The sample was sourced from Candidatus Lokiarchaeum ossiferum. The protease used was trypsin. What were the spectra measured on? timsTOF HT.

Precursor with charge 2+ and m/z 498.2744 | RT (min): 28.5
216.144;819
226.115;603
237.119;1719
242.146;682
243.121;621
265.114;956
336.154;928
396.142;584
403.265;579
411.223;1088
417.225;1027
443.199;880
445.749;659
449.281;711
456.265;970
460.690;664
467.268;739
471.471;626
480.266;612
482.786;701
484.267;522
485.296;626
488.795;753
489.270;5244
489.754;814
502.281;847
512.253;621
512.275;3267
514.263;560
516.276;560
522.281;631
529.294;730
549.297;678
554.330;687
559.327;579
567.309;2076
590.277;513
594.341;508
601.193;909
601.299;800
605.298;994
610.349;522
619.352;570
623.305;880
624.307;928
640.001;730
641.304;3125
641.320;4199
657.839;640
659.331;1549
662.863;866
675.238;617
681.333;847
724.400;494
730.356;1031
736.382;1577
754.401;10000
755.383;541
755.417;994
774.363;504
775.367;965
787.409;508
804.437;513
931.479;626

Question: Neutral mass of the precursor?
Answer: The neutral mass is 994.534 Da, from (m/z − 1.00728) × 2.

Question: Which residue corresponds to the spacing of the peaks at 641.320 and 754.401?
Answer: The observed gap, 113.081, agrees with the residue mass of leucine or isoleucine (L/I), 113.084.

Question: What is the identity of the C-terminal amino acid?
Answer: Lysine (K)

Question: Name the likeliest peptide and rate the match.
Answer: QILETYTK, very likely, 95%

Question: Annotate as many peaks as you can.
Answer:
y3 +YTK: 411.223
y4 +T: 512.275
y5 +E: 641.320
y6 +L: 754.401
b2 +QI: 242.146
b4 +LE: 484.267
y5-18: 623.305
y6-18: 736.382
b5-18: 567.309
precursor-18^2: 489.270
precursor-17^2: 489.754